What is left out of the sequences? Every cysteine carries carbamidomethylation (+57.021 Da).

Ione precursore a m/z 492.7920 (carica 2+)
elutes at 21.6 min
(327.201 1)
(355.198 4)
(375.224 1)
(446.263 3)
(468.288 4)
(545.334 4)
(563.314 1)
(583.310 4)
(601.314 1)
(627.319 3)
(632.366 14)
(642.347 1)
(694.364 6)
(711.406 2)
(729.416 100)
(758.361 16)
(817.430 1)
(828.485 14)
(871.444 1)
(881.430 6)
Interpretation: GVVPSVAIDK (0.99)
Molecular formula: C44H77N11O14
Explained intensity: 78%
Cleavages seen: 6 of 9
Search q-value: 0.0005
Measured neutral mass: 983.569 Da
Order not shown by the fragments: G1-V2, I8-K10
Fragment annotation: 729.416 is y7, 828.485 is y8, 632.366 is y6, 355.198 is PSVA internal, 583.310 is PSVAID internal, 545.334 is y5, 446.263 is y4, 711.406 is y7-H2O, 375.224 is y3

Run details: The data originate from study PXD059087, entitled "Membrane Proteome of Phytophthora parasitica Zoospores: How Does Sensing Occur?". Organism(s): Phytophthora nicotianae. Recorded for this sample: material: zoospore flagella membrane fraction; time: zoospore stage; medium: V8 liquid medium, then 2% water agar for 7 days, zoospores released in water; extract: membrane-enriched (Mem-PER), SDS-PAGE gel band in-gel tryptic digest. The peptides come from proteins digested with trypsin. Recorded on timsTOF Pro.